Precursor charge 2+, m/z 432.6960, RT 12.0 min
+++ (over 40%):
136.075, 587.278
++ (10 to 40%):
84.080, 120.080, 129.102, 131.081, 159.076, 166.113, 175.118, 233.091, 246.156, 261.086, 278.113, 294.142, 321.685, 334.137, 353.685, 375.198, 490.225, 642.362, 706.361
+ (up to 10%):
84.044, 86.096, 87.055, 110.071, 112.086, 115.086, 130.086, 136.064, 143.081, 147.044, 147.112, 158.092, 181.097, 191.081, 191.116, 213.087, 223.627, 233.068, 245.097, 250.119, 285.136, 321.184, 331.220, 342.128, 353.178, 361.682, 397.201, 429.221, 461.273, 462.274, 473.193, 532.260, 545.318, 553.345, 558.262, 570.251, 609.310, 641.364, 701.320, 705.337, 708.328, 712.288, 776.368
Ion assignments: 175.118 (y1), 246.156 (y2), 375.198 (y3), 490.225 (y4), 587.278 (y5), 294.142 (y5++), 701.320 (y6), 278.113 (b2), 158.092 (y1-NH3), 570.251 (y5-NH3), 285.136 (y5-H2O++), 261.086 (b2-NH3), 250.119 (a2), 213.087 (internal PD), 342.128 (internal PDE), 84.044 (Imm-E-H2O), 87.055 (Imm-N), 112.086 (Imm-R-NH3), 136.075 (Imm-Y)
Plausible peptides:
1) YNPDEAR	99%
PTMs: none; Explained intensity: 48%; Bond coverage: 6 of 6; Source protein: Eukaryotic translation initiation factor 4C (TGME49_262720, A0A125YPW4); Residues: 95-101; Organism: Toxoplasma gondii; Precursor neutral mass: 863.377 Da; Residues the ladder does not order: none

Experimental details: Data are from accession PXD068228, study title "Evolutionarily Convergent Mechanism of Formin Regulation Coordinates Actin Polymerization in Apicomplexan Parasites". Sample origin: Toxoplasma gondii ME49. Sample conditions: strain: ME49; extract: in-gel tryptic digest. Protein digestion was performed with trypsin. Tandem mass spectra were obtained on Orbitrap Eclipse.